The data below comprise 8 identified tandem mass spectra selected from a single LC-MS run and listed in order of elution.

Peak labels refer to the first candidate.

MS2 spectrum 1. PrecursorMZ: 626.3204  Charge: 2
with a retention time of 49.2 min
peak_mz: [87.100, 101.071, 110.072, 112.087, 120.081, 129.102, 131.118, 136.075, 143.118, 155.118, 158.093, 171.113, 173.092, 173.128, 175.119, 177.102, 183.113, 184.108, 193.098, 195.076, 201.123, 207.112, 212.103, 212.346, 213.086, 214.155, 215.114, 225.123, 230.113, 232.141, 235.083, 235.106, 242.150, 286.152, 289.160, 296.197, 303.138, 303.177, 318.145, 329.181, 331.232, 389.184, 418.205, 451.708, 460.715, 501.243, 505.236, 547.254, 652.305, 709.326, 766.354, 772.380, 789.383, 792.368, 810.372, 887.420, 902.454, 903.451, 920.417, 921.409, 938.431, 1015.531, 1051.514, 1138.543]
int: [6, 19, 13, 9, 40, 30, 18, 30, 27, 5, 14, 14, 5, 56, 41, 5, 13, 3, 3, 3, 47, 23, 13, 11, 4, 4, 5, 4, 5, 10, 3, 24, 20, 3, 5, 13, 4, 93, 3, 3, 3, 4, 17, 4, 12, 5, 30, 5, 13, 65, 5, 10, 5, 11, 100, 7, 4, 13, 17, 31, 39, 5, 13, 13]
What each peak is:
| m/z | ion |
|---|---|
| 101.071 | imm Q |
| 112.087 | imm R-NH3 |
| 120.081 | imm F |
| 158.093 | y1-NH3 |
| 173.128 | a2 |
| 175.119 | y1 |
| 183.113 | b2-H2O |
| 201.123 | b2 |
| 207.112 | int FS-CO |
| 212.103 | int QT-H2O |
| 214.155 | int IQ-CO |
| 215.114 | y2-NH3 |
| 230.113 | int QT |
| 232.141 | y2 |
| 235.106 | int FS |
| 242.150 | int IQ |
| 286.152 | y3-NH3 |
| 296.197 | b3-H2O |
| 303.177 | y3 |
| 318.145 | y6-NH3++ |
| 329.181 | int SIQ |
| 418.205 | y4 |
| 460.715 | y9-H2O++ |
| 505.236 | y5 |
| 652.305 | y6 |
| 709.326 | y7 |
| 792.368 | y8-H2O |
| 810.372 | y8 |
| 920.417 | y9-H2O |
| 921.409 | y9-NH3 |
| 938.431 | y9 |
| 1051.514 | y10 |
| 1138.543 | y11 |
Proposed sequence: LSIQTGFSDAGR
Confidence: firm, 99%
Mass error: +0.6 ppm | Explained intensity: 76%

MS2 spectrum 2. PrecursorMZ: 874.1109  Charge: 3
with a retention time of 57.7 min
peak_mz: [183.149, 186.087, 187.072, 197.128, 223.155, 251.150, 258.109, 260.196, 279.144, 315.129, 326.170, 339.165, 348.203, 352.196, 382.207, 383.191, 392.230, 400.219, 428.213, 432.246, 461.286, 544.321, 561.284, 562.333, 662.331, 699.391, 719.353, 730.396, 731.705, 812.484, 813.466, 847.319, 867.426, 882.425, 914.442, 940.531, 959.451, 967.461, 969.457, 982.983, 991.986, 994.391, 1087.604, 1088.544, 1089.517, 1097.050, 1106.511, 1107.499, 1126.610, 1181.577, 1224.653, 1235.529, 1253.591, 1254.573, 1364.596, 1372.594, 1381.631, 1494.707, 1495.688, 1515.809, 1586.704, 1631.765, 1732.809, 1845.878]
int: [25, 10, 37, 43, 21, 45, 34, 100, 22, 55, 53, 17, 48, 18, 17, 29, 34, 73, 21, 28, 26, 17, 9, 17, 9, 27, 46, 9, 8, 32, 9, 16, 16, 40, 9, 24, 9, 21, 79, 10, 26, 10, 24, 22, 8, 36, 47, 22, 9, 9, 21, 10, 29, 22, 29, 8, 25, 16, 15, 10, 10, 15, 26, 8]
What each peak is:
| m/z | ion |
|---|---|
| 187.072 | int EG |
| 223.155 | int IH-CO |
| 251.150 | int IH |
| 258.109 | b3 |
| 260.196 | y2 |
| 315.129 | b4 |
| 348.203 | int PIH |
| 352.196 | int HLT |
| 400.219 | a5 |
| 428.213 | b5 |
| 432.246 | y4 |
| 461.286 | int LPIH |
| 561.284 | y5 |
| 562.333 | int PIHLT |
| 662.331 | y6 |
| 699.391 | int PIHLTH |
| 719.353 | y7 |
| 882.425 | y8 |
| 914.442 | y16-H2O++ |
| 969.457 | y9 |
| 982.983 | y17-H2O++ |
| 991.986 | y17++ |
| 1088.544 | y19-NH3++ |
| 1097.050 | y19++ |
| 1106.511 | y10 |
| 1126.610 | b11 |
| 1253.591 | y11 |
| 1364.596 | y12-NH3 |
| 1381.631 | y12 |
| 1494.707 | y13 |
| 1631.765 | y14 |
| 1732.809 | y15 |
| 1845.878 | y16 |
Proposed sequence: GAEGLPIHLTHIQFHSYGTEGDLK
Confidence: firm, 99%
Mass error: +1.0 ppm | Explained intensity: 64% | From protein: Formylmethanofuran dehydrogenase, subunit A (SAMN04488557_3754, A0A1I7NVB7)

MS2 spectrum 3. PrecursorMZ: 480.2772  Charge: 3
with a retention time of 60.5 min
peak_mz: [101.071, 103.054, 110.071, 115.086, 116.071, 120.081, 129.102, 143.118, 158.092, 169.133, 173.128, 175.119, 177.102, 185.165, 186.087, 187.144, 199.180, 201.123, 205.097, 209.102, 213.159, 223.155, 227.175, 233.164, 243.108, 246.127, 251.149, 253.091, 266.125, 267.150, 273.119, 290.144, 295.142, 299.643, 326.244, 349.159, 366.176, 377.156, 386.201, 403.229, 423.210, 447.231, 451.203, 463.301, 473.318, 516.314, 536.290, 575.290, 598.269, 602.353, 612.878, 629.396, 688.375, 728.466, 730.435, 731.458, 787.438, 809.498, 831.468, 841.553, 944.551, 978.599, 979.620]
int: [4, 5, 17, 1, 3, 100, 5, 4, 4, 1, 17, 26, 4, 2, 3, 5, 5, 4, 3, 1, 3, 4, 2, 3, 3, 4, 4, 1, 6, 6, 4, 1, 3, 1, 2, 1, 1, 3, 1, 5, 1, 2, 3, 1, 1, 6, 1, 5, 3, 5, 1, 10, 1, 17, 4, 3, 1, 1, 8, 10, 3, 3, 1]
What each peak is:
| m/z | ion |
|---|---|
| 101.071 | imm Q |
| 110.071 | imm H |
| 120.081 | imm F |
| 158.092 | y1-NH3 |
| 175.119 | y1 |
| 177.102 | a2 |
| 185.165 | int IV-CO |
| 186.087 | int GQ |
| 199.180 | int LL-CO |
| 205.097 | b2 |
| 209.102 | int AH |
| 213.159 | int IV |
| 223.155 | int HI-CO |
| 227.175 | int LL |
| 243.108 | int GQG |
| 251.149 | int HI |
| 266.125 | int GAH |
| 273.119 | y2-NH3 |
| 290.144 | y2 |
| 299.643 | b6++ |
| 326.244 | int IVL |
| 386.201 | y3-NH3 |
| 403.229 | y3 |
| 463.301 | int HIVL |
| 516.314 | y4 |
| 598.269 | b6 |
| 629.396 | y5 |
| 728.466 | y6 |
| 841.553 | y7 |
| 978.599 | y8 |
Proposed sequence: FGQGAHIVLLIDR
Confidence: firm, 99%
Mass error: +0.4 ppm | Explained intensity: 70% | From protein: MxaC protein (SAMN04488557_2200, A0A1I7NHE6)

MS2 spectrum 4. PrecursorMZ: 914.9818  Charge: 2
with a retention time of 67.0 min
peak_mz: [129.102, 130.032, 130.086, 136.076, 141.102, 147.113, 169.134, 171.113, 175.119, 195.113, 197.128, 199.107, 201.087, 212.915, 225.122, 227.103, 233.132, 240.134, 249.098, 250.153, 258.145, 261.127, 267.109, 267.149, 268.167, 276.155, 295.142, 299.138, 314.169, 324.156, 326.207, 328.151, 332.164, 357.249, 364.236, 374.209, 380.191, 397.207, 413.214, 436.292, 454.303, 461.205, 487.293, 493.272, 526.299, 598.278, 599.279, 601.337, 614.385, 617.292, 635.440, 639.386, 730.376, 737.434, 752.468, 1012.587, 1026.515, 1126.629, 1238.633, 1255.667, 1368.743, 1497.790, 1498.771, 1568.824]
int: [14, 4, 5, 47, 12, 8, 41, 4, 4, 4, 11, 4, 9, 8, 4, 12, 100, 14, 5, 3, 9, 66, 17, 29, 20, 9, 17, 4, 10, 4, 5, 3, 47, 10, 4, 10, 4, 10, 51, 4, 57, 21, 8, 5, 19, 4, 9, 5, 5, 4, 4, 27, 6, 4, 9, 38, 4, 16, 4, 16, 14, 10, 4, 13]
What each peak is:
| m/z | ion |
|---|---|
| 129.102 | y1-H2O |
| 130.086 | y1-NH3 |
| 136.076 | imm Y |
| 147.113 | y1 |
| 197.128 | b2-CH4SO |
| 201.087 | int AE |
| 233.132 | a2 |
| 249.098 | int HE-H2O |
| 258.145 | y2-H2O |
| 261.127 | b2 |
| 267.109 | int HE |
| 268.167 | b3-CH4SO |
| 276.155 | y2 |
| 314.169 | int IAE |
| 332.164 | b3 |
| 364.236 | int LIH |
| 374.209 | int PYI |
| 380.191 | int IHE |
| 397.207 | b4-CH4SO |
| 413.214 | y3 |
| 461.205 | b4 |
| 487.293 | int PYIL |
| 526.299 | y4 |
| 639.386 | y5 |
| 737.434 | int PYILIH |
| 752.468 | y6 |
| 1012.587 | y8 |
| 1126.629 | y9 |
| 1238.633 | y10-NH3 |
| 1255.667 | y10 |
| 1368.743 | y11 |
| 1497.790 | y12 |
| 1568.824 | y13 |
Proposed sequence: M(+15.99)IAELENPYILIHEK
Confidence: firm, 99%
Mass error: +2.7 ppm | Explained intensity: 69% | From protein: Chaperonin GroEL (groEL, A0A1I7MYD5)

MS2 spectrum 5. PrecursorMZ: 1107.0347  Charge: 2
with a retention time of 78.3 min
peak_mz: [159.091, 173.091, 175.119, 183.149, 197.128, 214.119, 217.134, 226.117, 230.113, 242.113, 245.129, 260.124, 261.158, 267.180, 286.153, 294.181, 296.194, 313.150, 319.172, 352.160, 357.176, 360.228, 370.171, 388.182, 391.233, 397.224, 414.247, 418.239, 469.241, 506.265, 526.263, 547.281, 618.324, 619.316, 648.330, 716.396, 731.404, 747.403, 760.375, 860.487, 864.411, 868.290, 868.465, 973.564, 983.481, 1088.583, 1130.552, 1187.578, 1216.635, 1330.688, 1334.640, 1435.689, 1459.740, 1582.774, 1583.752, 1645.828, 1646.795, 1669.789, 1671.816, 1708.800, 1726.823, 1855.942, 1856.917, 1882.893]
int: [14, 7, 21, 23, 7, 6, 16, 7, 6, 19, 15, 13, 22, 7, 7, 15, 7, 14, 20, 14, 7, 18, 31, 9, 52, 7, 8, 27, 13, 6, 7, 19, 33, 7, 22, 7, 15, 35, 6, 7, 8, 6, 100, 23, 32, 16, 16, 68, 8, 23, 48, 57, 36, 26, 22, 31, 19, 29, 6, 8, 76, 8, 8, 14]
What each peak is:
| m/z | ion |
|---|---|
| 173.091 | int AT |
| 175.119 | y1 |
| 214.119 | int GVG |
| 230.113 | int TAG |
| 242.113 | b3-H2O |
| 260.124 | b3 |
| 313.150 | b4-H2O |
| 319.172 | y3 |
| 370.171 | b5-H2O |
| 388.182 | b5 |
| 418.239 | y4 |
| 469.241 | b6-H2O |
| 526.263 | b7-H2O |
| 547.281 | y5 |
| 618.324 | y6 |
| 731.404 | y7 |
| 760.375 | b9-H2O |
| 868.465 | y8 |
| 983.481 | y9 |
| 1130.552 | y10 |
| 1187.578 | y11 |
| 1334.640 | y12 |
| 1435.689 | y13 |
| 1582.774 | y14 |
| 1669.789 | y15 |
| 1708.800 | y16-H2O |
| 1726.823 | y16 |
| 1882.893 | y18 |
Proposed sequence: SATAGVGSFTFGFDHLAEVSGR
Confidence: firm, 99%
Mass error: -0.0 ppm | Explained intensity: 58% | From protein: Elongation factor G (HYPDE_35938, N0B5M7)

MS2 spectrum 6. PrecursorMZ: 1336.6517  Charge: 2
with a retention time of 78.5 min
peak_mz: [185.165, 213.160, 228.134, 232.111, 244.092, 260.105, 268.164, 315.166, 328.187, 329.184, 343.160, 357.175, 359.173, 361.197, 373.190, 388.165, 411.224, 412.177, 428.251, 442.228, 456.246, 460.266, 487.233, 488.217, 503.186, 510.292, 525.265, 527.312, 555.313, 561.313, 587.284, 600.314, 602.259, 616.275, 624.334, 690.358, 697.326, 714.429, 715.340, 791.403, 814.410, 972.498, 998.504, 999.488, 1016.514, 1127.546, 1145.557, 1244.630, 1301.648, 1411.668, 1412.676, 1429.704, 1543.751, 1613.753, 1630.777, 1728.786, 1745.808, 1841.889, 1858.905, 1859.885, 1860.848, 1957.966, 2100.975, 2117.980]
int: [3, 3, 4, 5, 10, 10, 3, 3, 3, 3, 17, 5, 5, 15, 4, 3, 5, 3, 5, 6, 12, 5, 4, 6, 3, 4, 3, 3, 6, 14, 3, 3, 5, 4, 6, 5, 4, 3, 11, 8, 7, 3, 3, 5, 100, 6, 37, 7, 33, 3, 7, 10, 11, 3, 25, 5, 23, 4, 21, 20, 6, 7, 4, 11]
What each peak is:
| m/z | ion |
|---|---|
| 185.165 | a2 |
| 213.160 | b2 |
| 228.134 | int GAV |
| 232.111 | int VC(+57.02)-CO |
| 244.092 | int DGA |
| 260.105 | int VC(+57.02) |
| 328.187 | b3 |
| 343.160 | int DGAV |
| 357.175 | int LDGA |
| 359.173 | int VC(+57.02)V |
| 361.197 | y2 |
| 373.190 | int C(+57.02)VL |
| 388.165 | int GAVC(+57.02) |
| 428.251 | a5 |
| 456.246 | b5 |
| 460.266 | y3 |
| 488.217 | int C(+57.02)VLD |
| 555.313 | b6 |
| 561.313 | y4 |
| 690.358 | y5 |
| 697.326 | b7-H2O |
| 715.340 | b7 |
| 791.403 | y6 |
| 814.410 | b8 |
| 998.504 | y8-H2O |
| 999.488 | y8-NH3 |
| 1016.514 | y8 |
| 1127.546 | y9-H2O |
| 1145.557 | y9 |
| 1244.630 | y10 |
| 1301.648 | y11 |
| 1412.676 | y12-NH3 |
| 1429.704 | y12 |
| 1543.751 | y13 |
| 1613.753 | y14-NH3 |
| 1630.777 | y14 |
| 1728.786 | y15-NH3 |
| 1745.808 | y15 |
| 1858.905 | y16 |
| 1957.966 | y17 |
| 2100.975 | y18-NH3 |
| 2117.980 | y18 |
Proposed sequence: VLDGAVC(+57.02)VLDSNQGVEPQTETVWR
Confidence: firm, 99%
Mass error: -0.9 ppm | Explained intensity: 83%

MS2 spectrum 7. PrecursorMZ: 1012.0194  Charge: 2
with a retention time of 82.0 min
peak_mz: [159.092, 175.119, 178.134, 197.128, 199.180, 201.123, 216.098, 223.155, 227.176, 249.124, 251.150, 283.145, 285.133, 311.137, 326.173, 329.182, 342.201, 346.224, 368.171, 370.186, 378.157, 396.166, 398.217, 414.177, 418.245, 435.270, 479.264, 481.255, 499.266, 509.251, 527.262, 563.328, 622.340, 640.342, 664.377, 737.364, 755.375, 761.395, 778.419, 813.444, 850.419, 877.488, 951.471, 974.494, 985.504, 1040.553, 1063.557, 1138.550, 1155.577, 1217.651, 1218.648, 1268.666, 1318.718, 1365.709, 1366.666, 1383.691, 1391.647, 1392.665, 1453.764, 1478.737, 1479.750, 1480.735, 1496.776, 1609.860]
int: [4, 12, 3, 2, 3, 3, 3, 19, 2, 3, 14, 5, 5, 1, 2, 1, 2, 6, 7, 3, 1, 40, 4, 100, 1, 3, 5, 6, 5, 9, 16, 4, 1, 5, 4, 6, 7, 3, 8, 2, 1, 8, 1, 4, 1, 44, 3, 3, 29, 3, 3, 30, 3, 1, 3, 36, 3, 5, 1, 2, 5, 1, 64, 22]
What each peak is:
| m/z | ion |
|---|---|
| 175.119 | y1 |
| 199.180 | int IL-CO |
| 216.098 | int NT |
| 223.155 | int HI-CO |
| 227.176 | int IL |
| 249.124 | a2 |
| 251.150 | int HI |
| 285.133 | int FH |
| 342.201 | int ILD |
| 396.166 | b3-H2O |
| 398.217 | int FHI |
| 414.177 | b3 |
| 418.245 | y3-NH3 |
| 435.270 | y3 |
| 479.264 | int HILD |
| 499.266 | a4 |
| 509.251 | b4-H2O |
| 527.262 | b4 |
| 563.328 | y5 |
| 622.340 | b5-H2O |
| 640.342 | b5 |
| 664.377 | y6 |
| 737.364 | b6-H2O |
| 755.375 | b6 |
| 761.395 | y7-NH3 |
| 778.419 | y7 |
| 877.488 | y8 |
| 1040.553 | y9 |
| 1138.550 | y10-NH3 |
| 1155.577 | y10 |
| 1268.666 | y11 |
| 1366.666 | y12-NH3 |
| 1383.691 | y12 |
| 1479.750 | y13-NH3 |
| 1496.776 | y13 |
| 1609.860 | y14 |
Proposed sequence: EFHILDIDYVNTGAFIR
Confidence: firm, 99%
Mass error: +1.6 ppm | Explained intensity: 87% | From protein: DNA-directed RNA polymerase subunit beta (rpoB, A0A1I7NCW8)

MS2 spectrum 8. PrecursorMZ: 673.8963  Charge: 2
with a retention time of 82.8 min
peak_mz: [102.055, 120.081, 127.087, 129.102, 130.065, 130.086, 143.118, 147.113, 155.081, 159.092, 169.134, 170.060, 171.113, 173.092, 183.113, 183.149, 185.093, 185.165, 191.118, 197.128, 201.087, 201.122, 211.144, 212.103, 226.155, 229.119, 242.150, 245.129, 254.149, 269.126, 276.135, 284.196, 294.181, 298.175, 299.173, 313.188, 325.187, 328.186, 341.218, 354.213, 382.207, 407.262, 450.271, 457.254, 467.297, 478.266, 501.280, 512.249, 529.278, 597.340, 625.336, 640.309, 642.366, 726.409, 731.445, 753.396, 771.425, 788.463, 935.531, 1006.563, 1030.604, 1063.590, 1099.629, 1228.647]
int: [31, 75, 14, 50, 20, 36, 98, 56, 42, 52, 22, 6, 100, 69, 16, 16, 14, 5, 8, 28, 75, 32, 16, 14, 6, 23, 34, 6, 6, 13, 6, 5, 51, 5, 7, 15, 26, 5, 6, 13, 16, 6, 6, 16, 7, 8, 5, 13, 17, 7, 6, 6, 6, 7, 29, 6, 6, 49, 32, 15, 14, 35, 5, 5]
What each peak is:
| m/z | ion |
|---|---|
| 120.081 | imm F |
| 127.087 | int GP-CO |
| 129.102 | y1-H2O |
| 130.086 | y1-NH3 |
| 143.118 | a2 |
| 147.113 | y1 |
| 155.081 | int GP |
| 171.113 | b2 |
| 212.103 | int PN |
| 242.150 | int LGA |
| 269.126 | int GPN |
| 276.135 | int GAF |
| 284.196 | b3 |
| 294.181 | y2 |
| 325.187 | int PNL |
| 341.218 | b4 |
| 382.207 | int GPNL |
| 407.262 | y3 |
| 731.445 | y6 |
| 771.425 | y7-NH3 |
| 788.463 | y7 |
| 935.531 | y8 |
| 1006.563 | y9 |
| 1063.590 | y10 |
Proposed sequence: AVLGAFGPNLLFK
Confidence: firm, 99%
Mass error: +1.7 ppm | Explained intensity: 56% | From protein: Phosphoenolpyruvate carboxylase (SAMN04488557_3110, A0A1I7NRU6)

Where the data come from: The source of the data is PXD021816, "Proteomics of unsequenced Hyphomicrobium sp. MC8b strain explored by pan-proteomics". The material is from Hyphomicrobium sp. MC8b. Sample details: strain: MC8b; material: cells; medium: mineral minimal medium; time: exponential phase; genome: PRJEB40967. Peptides were produced with trypsin as the protease. MS/MS acquired on Q Exactive HF.